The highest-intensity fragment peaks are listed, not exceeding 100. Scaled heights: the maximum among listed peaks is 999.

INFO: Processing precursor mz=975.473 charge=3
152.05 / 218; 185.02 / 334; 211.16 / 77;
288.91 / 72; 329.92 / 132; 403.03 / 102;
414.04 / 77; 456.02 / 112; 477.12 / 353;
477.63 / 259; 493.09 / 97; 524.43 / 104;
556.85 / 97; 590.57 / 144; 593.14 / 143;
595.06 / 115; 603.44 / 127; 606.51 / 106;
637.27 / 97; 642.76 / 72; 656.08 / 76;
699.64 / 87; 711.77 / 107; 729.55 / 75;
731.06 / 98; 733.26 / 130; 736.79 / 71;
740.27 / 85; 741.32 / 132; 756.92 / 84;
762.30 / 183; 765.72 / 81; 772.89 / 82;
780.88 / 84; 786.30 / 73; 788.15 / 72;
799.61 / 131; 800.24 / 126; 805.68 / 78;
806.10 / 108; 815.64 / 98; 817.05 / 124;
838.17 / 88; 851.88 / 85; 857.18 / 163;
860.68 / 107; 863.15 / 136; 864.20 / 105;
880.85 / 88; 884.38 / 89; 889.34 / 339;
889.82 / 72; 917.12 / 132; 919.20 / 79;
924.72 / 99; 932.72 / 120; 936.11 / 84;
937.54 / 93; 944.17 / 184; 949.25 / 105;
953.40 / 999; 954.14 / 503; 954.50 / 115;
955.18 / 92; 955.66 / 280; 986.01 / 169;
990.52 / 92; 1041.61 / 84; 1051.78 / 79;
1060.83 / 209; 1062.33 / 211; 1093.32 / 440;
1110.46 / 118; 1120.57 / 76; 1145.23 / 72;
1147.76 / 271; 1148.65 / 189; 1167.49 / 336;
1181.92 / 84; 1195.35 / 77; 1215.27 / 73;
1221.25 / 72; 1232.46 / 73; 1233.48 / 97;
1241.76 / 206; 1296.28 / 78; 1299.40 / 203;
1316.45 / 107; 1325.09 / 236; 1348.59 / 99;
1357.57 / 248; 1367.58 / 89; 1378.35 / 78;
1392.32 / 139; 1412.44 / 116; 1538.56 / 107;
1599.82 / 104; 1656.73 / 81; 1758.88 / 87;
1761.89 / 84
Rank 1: LVDNGIQGM[+15.9949]LGHFNSGTTIPASM[+15.9949]VYNR
Reliability: 0.90
Alternatives: none found
Modifications: oxidation on M9 and oxidation on M23 | Share of listed intensity explained: 24% | Bond coverage: 9 of 26 | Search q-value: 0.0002 | Residues the ladder does not order: L1-D3, N4-Q7, G8-F13, T18-I19, P20-Y25, N26-R27
Annotated peaks: y2 at 288.91; y8 at 953.40; y8++ at 477.12; y10 at 1167.49; y13 at 1412.44; y20++ at 1093.32; y24++ at 1299.40; b7 at 740.27; b13++ at 699.64; b14++ at 756.92; b15 at 1599.82; b15++ at 800.24; b16 at 1656.73; a2 at 185.02

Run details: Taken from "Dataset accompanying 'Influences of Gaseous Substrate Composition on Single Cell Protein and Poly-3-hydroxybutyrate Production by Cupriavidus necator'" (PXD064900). The biological material was derived from Cupriavidus necator H16. Conditions of this sample: strain: H16 (ATCC 17699); material: cell pellet; medium: defined minimal medium DSM 55 modified. Protease used: trypsin. Instrument for these spectra: Orbitrap Fusion Lumos. Fragment tolerance: 0.5 m/z.